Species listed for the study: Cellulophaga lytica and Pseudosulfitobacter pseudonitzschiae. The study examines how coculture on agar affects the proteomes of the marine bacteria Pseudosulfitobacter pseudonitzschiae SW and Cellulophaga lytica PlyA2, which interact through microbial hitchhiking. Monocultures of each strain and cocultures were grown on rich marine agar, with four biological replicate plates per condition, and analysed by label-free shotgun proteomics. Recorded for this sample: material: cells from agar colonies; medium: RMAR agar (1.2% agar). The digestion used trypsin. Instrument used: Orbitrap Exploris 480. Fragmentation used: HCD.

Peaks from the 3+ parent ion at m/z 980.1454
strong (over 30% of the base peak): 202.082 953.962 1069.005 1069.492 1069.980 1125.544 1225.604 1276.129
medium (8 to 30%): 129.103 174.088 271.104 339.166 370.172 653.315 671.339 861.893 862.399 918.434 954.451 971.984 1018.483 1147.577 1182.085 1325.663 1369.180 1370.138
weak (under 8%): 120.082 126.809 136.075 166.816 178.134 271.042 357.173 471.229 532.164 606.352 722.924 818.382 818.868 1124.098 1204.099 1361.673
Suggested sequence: NSSVTSLITEAISTASTYTEYREQMR
Reliability: 90%
Close rivals: none
Chemical formula: C123H200N34O47S; Precursor mass error: +4.0 ppm; Share of listed intensity explained: 68%; Source protein: Thioredoxin family protein (Celly_0898, F0RDI2); Residues: 8-33; Organism: Cellulophaga lytica; Observed mass: 2937.414 Da; Cleavage: one end was not made by the enzyme; Order not fixed by the main ion series: N1-S2, T14-R26
Assigned peaks: 136.075 imm. Y, 174.088 a2, 202.082 b2, 271.104 b3-H2O, 370.172 b4-H2O, 471.229 b5-H2O, 671.339 b7-H2O, 818.382 y13^2, 861.893 y14^2, 862.399 y14^2 iso1, 918.434 y15^2, 953.962 y16^2, 1018.483 y17^2, 1069.005 y18^2, 1125.544 y19^2, 1182.085 y20^2, 1225.604 y21^2, 1276.129 y22^2, 1325.663 y23^2, 1369.180 y24^2